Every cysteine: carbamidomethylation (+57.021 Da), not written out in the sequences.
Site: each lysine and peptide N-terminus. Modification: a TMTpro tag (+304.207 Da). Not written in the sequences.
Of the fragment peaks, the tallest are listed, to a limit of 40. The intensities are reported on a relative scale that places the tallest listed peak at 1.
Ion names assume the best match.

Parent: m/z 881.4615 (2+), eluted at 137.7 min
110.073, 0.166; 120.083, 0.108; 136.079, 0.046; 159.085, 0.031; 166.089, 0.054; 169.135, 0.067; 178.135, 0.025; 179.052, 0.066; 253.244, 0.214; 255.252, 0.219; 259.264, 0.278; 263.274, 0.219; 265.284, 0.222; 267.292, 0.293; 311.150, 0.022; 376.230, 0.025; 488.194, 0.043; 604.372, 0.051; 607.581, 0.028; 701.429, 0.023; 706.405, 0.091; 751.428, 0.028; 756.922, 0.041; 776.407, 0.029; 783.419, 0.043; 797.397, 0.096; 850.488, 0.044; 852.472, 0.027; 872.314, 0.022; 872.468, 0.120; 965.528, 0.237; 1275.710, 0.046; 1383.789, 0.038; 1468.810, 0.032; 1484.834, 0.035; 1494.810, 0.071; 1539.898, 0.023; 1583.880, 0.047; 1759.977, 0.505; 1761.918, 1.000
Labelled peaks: 179.05 -> y1 +C | 488.19 -> y4 +HTA | 797.40 -> y7 +PVL | 604.37 -> b3 +ADI | 751.43 -> b4 +F | 850.49 -> b5 +V | 965.53 -> b6 +D | 706.41 -> b10 2+ | 756.92 -> b11 2+ +T | 1583.88 -> b12 +A | 1494.81 -> b11-H2O | 872.47 -> precursor-H2O 2+ | 1761.92 -> precursor | 110.07 -> imm(H) | 120.08 -> imm(F)
Potential peptides:
1. ADIFVDPVLHTAC	99%
Modified residues: only the fixed ones
Monoisotopic mass: 1760.9092 Da
Mass error: -0.4 ppm
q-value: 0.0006
Peptide ends: one end was not made by the enzyme
Order not shown by the fragments: A1-I3, P7-L9

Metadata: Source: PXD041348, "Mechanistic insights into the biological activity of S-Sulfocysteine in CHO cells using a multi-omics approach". The sample material stems from Cricetulus griseus. Sample details: run type: fraction series; strain: CHO-K1 GS; material: cells; extract: tryptic peptides, high pH reversed-phase fraction; fraction: fraction 2. The peptides come from proteins digested with trypsin. The mass spectrometer used for acquisition was timsTOF Pro.